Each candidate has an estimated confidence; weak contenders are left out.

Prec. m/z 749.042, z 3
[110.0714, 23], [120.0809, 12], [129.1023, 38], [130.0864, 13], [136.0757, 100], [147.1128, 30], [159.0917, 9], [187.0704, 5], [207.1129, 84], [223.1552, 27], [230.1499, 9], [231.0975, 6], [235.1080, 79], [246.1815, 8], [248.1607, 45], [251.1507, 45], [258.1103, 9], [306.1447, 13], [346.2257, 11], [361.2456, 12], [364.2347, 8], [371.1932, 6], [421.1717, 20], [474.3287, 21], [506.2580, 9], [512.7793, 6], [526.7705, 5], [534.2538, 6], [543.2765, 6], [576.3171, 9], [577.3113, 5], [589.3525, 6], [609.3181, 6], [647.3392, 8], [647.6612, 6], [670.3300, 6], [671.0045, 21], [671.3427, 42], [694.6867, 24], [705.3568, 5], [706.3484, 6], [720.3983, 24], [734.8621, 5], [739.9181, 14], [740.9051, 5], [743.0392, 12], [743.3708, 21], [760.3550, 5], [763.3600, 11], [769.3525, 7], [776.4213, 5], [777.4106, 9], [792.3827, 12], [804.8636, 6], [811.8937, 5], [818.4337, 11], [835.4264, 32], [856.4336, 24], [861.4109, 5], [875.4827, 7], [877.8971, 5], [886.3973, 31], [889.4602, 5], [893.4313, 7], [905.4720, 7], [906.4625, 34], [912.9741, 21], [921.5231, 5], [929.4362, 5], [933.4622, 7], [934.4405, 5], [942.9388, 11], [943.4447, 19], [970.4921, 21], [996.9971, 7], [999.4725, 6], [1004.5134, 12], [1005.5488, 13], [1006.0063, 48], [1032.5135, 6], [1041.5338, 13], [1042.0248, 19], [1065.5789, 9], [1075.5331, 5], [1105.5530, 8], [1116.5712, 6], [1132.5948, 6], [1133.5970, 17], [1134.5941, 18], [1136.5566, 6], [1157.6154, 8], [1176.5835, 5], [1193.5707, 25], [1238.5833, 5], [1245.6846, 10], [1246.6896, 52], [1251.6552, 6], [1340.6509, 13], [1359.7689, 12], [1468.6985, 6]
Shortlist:
#1 YAADLKDKFGETADMDLLTK (confident, 99%)
Mods: none | Calculated monoisotopic mass: 2244.0984 Da | Intensity explained: 67% | Bonds covered: 18 of 19 | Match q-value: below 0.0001 | Precursor neutral mass: 2244.104 Da | Stretches of unproven order: E11-T12
Fragment matches:
* 120.0809 = immonium F
* 129.1023 = y1-H2O
* 130.0864 = y1-NH3
* 136.0757 = immonium Y
* 147.1128 = y1
* 187.0704 = internal AD
* 207.1129 = a2
* 230.1499 = y2-H2O
* 231.0975 = internal ET
* 235.1080 = b2
* 248.1607 = y2
* 258.1103 = internal AAD
* 306.1447 = b3
* 361.2456 = y3
* 371.1932 = internal AADL
* 421.1717 = b4
* 474.3287 = y4
* 506.2580 = a5
* 526.7705 = b9^2
* 534.2538 = b5
* 589.3525 = y5
* 670.3300 = b12^2
* 671.0045 = y18^3
* 671.3427 = y18^3+i
* 694.6867 = y19^3
* 720.3983 = y6
* 734.8621 = y13^2
* 743.0392 = parent-H2O^3
* 743.3708 = parent-NH3^3
* 760.3550 = b7-NH3
* 763.3600 = b14^2
* 792.3827 = y14^2
* 835.4264 = y7
* 856.4336 = y15^2
* 877.8971 = b16-NH3^2
* 886.3973 = b16^2
* 905.4720 = b8
* 906.4625 = y8
* 912.9741 = y16^2
* 934.4405 = b17-NH3^2
* 942.9388 = b17^2
* 943.4447 = b17^2+i
* 970.4921 = y17^2
* 996.9971 = y18-H2O^2
* 999.4725 = b18^2
* 1006.0063 = y18^2
* 1032.5135 = y19-H2O^2
* 1041.5338 = y19^2
* 1136.5566 = y10
* 1193.5707 = y11
* 1340.6509 = y12
Further peaks fit a co-eluting peptide: HLLQEVTVSGWVK [z=2] - y2 246.1815, b2 251.1507, b3 364.2347, y5 576.3171, y10 1132.5948, y11 1245.6846

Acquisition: Organisms in this study: Cellulophaga lytica and Pseudosulfitobacter pseudonitzschiae. Sample details: material: cells from agar colonies; medium: RMAR agar (1.2% agar). Cleavage enzyme: trypsin. The spectra come from Orbitrap Exploris 480, and fragmentation was by HCD.